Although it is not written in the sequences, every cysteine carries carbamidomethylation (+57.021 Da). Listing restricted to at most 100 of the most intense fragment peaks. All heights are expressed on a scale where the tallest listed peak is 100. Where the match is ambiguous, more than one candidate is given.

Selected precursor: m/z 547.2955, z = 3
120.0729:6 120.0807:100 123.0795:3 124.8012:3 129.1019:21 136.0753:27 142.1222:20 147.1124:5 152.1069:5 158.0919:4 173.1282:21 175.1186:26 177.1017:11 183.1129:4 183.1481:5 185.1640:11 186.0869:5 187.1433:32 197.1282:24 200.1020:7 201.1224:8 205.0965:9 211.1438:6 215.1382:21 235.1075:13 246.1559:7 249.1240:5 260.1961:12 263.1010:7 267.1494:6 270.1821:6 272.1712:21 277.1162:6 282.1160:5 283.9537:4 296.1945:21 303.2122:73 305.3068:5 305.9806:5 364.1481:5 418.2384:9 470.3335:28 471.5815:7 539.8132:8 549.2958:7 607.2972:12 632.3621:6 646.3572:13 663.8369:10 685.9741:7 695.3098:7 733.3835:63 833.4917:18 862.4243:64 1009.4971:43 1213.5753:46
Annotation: 175.1186 y1, 303.2122 y2, 418.2384 y3, 646.3572 y5, 733.3835 y6, 862.4243 y7, 1009.4971 y8, 1213.5753 y10, 607.2972 y10²⁺, 663.8369 y11²⁺, 215.1382 b2, 158.0919 y1-NH3, 197.1282 b2-H2O, 296.1945 b3-H2O, 187.1433 a2, 173.1282 int(TV-CO), 177.1017 int(GF-CO), 183.1129 int(TV-H2O), 201.1224 int(TV), 205.0965 int(GF), 249.1240 int(FE-CO), 270.1821 int(VIG), 277.1162 int(FE), 364.1481 int(FES), 120.0807 imm F
Candidate sequences:
* LTVIGFFESVEDKR [very strong]
Chemical formula: C75H118N18O23 | Calculated monoisotopic mass: 1638.8617 Da | Matched intensity: 68% | Bond coverage: 10 of 13 | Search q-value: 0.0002 | Organism: Mytilus edulis

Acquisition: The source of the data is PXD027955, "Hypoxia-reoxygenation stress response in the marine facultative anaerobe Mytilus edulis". Biological source: Mytilus edulis. Sample conditions: material: digestive gland mitochondria; extract: phosphoprotein enrichment; treatment: normoxic control. Proteins were cut into peptides with trypsin. Instrument: Q Exactive.